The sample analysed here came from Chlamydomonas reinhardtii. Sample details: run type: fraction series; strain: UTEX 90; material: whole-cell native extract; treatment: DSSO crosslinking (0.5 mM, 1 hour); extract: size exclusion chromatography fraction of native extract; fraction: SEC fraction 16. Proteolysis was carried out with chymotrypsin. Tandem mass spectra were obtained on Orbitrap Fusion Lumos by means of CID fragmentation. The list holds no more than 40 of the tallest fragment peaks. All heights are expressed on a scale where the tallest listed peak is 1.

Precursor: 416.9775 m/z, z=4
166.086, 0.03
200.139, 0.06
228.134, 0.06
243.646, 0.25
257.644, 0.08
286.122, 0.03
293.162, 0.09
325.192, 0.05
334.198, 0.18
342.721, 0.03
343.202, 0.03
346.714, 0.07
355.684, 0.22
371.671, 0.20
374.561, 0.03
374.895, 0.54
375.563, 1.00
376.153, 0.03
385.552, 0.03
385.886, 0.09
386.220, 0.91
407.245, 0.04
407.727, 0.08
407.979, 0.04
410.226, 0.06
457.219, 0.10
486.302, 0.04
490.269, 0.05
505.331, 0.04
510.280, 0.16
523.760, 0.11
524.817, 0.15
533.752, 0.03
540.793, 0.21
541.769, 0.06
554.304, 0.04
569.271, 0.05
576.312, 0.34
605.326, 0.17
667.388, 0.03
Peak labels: 486.302 -> y4 | 540.793 -> y9 2+ | 576.312 -> y10 2+ +A | 257.644 -> b4 2+ | 293.162 -> b5 2+ +A | 541.769 -> b9 2+
Candidate sequences:
- RM(+15.99)PIAPREDPPRTL	fair, 75%
Precursor neutral mass: 1663.881 Da